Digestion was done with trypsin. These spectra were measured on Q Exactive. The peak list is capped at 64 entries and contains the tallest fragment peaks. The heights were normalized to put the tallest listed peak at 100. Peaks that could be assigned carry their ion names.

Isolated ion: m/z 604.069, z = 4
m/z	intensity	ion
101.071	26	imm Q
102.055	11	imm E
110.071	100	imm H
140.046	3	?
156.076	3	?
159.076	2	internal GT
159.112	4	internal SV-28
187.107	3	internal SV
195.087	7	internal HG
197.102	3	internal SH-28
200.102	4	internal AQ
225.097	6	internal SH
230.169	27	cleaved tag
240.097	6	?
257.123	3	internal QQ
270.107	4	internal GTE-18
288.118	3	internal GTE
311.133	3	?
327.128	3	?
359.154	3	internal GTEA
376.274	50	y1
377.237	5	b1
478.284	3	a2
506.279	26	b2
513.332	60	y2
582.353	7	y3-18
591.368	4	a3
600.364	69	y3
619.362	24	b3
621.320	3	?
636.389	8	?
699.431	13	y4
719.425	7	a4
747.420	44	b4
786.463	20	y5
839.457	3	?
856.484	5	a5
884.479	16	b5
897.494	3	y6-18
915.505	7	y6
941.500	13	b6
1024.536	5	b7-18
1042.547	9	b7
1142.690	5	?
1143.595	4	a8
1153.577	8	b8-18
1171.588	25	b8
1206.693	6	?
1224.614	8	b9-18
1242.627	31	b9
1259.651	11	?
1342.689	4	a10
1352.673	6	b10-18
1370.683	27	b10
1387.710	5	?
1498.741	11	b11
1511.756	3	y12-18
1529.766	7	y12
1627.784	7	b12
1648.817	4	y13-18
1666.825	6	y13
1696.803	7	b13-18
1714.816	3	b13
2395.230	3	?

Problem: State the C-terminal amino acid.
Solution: K = lysine.

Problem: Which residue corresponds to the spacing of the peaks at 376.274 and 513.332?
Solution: The step is 137.058; histidine (H) has residue mass 137.059 and matches it.

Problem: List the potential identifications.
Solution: [TMT6plex]-FELQHGTEAQQESVSHK[TMT6plex]
Confidence in the match: 99%
Close rivals: none found

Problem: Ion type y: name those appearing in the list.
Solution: y1, y2, y3, y4, y5, y6, y12 and y13.